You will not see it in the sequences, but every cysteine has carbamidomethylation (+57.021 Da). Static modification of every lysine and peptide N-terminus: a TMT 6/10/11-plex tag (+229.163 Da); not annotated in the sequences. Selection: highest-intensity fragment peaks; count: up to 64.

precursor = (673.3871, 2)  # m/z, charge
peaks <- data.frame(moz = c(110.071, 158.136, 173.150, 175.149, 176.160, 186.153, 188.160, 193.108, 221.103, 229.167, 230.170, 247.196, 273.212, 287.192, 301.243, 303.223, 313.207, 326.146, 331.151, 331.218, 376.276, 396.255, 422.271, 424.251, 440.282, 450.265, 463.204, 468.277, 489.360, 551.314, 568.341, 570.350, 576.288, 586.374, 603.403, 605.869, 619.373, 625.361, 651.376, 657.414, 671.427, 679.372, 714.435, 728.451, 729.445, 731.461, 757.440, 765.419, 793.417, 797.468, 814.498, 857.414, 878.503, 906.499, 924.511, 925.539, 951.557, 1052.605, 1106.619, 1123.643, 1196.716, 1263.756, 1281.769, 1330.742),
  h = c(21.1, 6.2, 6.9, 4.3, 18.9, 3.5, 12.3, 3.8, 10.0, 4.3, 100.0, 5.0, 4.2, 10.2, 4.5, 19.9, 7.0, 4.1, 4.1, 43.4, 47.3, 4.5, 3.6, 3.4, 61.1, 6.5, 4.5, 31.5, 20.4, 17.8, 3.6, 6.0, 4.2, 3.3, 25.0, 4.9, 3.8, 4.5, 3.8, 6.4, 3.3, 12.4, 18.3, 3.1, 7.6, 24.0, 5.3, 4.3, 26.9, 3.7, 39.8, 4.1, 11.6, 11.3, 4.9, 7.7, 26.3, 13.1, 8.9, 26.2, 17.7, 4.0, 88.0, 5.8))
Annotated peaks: 376.276 (y1) | 489.360 (y2) | 603.403 (y3) | 731.461 (y4) | 878.503 (y5) | 331.218 (b1) | 468.277 (b2) | 857.414 (b5) | 586.374 (y3-NH3) | 714.435 (y4-NH3) | 814.498 (y5-CH4SO) | 951.557 (y6-CH4SO) | 450.265 (b2-H2O) | 551.314 (b3-CH4SO) | 679.372 (b4-CH4SO) | 793.417 (b5-CH4SO) | 906.499 (b6-CH4SO) | 303.223 (a1) | 440.282 (a2) | 110.071 (immonium H) | 230.170 (whole tag)
Proposed sequence: THM[Oxidation]QNIK
Confidence in the match: very strong
Close rivals: none close
Mods: oxidation on M3; Formula: C52[13C]8H102N14[15N]2O16S; Monoisotopic mass: 1344.7590 Da; Mass error: +0.5 ppm; Explained intensity: 61%; Cleavages seen: 6 of 6; Protein match: Septin-9 (SEPTIN9, Q9UHD8); Residues: 543-549; Measured neutral mass: 1344.760 Da

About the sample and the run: Organism(s): Homo sapiens. Conditions of this sample: material: secretome (cell culture supernatant). Digest: trypsin. The mass spectrometer used for acquisition was Q Exactive.